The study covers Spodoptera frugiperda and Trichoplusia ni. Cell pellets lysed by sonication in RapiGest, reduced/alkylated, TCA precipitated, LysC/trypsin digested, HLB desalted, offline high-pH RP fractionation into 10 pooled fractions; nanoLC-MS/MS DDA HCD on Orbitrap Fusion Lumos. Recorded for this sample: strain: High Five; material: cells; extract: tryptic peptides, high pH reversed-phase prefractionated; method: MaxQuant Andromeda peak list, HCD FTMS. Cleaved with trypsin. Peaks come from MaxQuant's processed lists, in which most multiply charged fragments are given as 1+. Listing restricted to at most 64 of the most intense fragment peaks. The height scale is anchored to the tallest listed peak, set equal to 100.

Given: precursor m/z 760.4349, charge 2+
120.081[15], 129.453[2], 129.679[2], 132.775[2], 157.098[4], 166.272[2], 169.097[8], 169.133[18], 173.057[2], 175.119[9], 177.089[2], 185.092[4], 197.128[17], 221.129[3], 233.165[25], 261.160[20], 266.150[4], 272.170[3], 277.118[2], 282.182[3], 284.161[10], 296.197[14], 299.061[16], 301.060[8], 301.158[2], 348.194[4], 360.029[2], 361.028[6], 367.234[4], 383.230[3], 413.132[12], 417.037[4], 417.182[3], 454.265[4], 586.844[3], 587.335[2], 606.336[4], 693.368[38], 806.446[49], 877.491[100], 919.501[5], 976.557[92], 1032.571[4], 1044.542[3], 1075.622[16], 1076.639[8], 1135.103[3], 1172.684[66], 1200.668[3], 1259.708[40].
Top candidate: LFSPVVAISNGLFR - 99%
Molecular formula: C72H114N18O18; Calculated monoisotopic mass: 1518.8558 Da; Error: -0.4 ppm; Intensity explained: 83%; Bonds covered: 9 of 13; Neutral mass: 1518.855 Da
Fragment assignments:
175.119 → y1
606.336 → y5
693.368 → y6
806.446 → y7
877.491 → y8
976.557 → y9
1075.622 → y10
1172.684 → y11
586.844 → y11²⁺
1259.708 → y12
261.160 → b2
348.194 → b3
233.165 → a2
157.098 → int(SP-CO)
169.133 → int(PV-CO)
185.092 → int(SP)
197.128 → int(PV)
266.150 → int(SPV-H2O)
284.161 → int(SPV)
296.197 → int(PVV)
367.234 → int(PVVA)
383.230 → int(SPVV)
120.081 → imm F